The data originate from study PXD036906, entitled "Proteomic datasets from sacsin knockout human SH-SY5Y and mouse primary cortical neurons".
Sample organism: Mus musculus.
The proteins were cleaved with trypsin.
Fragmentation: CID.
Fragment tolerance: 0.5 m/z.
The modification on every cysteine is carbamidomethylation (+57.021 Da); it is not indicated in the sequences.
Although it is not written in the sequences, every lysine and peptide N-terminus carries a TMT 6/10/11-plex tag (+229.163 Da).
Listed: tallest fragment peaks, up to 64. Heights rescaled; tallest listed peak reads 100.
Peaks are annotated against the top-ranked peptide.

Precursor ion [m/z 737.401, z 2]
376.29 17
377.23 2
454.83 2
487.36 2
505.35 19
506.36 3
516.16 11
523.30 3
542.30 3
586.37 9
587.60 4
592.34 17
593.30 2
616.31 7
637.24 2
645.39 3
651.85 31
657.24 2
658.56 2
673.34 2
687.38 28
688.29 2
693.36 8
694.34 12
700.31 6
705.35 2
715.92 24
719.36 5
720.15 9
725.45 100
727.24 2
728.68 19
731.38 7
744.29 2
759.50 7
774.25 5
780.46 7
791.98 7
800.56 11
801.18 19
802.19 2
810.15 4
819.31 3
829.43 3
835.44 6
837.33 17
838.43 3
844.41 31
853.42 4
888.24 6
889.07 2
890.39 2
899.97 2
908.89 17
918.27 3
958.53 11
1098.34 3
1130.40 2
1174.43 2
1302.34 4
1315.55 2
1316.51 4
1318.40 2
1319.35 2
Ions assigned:
y1 +K 376.29
y3 +PL 586.37
y4 +N 700.31
y5 +E 829.43
y6 +E 958.53
b3 +NGD 516.16
b4 +E 645.39
b5 +E 774.25
b6 +N 888.24
b8 +PL 1098.34
parent-H2O²⁺ 728.68
y1 13C 377.23
b6 13C 889.07
Plausible peptides:
* NGDEENPLK - 90%
Protein: RNA-binding protein 5 (Rbm5, Q91YE7)
Observed mass: 1472.787 Da
Stretches of unproven order: N1-D3, P7-L8